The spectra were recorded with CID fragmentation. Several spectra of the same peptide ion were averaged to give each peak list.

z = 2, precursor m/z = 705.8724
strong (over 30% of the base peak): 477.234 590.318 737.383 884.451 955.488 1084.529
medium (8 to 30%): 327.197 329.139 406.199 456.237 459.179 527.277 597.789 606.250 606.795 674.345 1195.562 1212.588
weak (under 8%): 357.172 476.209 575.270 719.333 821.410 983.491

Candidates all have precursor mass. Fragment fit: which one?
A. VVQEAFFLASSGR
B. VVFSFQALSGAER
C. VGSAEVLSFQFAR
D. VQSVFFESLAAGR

Result: A, VVQEAFFLASSGR.

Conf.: confident
Fragment assignments:
* 327.197 = b3
* 329.139 = int. QEA
* 357.172 = int. VQE
* 406.199 = y4
* 456.237 = b4
* 476.209 = int. QEAF
* 477.234 = y5
* 527.277 = b5
* 590.318 = y6
* 597.789 = y11-H2O^2
* 606.795 = y11^2
* 674.345 = b6
* 737.383 = y7
* 821.410 = b7
* 884.451 = y8
* 955.488 = y9
* 1084.529 = y10
* 1195.562 = y11-NH3
* 1212.588 = y11